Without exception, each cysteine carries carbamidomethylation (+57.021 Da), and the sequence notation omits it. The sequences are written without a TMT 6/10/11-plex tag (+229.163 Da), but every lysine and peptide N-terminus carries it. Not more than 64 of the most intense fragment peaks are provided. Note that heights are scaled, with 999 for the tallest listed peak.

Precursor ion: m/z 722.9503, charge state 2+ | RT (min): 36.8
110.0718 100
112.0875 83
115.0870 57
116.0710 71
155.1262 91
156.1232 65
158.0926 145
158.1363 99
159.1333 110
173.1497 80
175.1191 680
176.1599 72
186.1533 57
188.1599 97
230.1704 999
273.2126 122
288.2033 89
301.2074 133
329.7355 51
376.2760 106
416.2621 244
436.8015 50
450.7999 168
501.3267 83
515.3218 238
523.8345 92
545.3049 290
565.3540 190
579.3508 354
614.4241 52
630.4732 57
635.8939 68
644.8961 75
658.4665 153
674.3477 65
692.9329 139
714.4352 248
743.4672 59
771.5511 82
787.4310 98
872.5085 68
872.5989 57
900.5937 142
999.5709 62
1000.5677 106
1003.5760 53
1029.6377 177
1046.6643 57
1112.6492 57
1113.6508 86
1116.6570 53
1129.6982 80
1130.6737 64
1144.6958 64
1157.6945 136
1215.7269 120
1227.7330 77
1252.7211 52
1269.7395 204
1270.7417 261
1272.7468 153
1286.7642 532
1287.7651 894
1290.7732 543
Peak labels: 175.1191 is y1+; 288.2033 is y2+; 416.2621 is y3+; 545.3049 is y4+; 674.3477 is y5+; 787.4310 is y6+; 1144.6958 is y7+; 301.2074 is b1+; 658.4665 is b2+; 771.5511 is b3+; 900.5937 is b4+; 450.7999 is b4++; 1029.6377 is b5+; 515.3218 is b5++; 1157.6945 is b6+; 579.3508 is b6++; 635.8939 is b7++; 158.0926 is y1-NH3+; 273.2126 is a1+; 630.4732 is a2+; 872.5989 is a4+; 1129.6982 is a6+; 714.4352 is prec-NH3++; 112.0875 is R-NH3 immonium; 230.1704 is tag ion
Likeliest peptide: AKLEEQLR, 99%
Mods: only the fixed ones
Theoretical neutral mass: 1443.8815 Da
Precursor mass error: +3.1 ppm
Protein's organism: Mus musculus

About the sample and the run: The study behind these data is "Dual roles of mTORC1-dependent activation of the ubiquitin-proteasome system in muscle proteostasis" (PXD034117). Species: Mus musculus. Sample details: material: skeletal muscle. The peptides come from proteins digested with trypsin. Acquisition instrument: Q Exactive HF.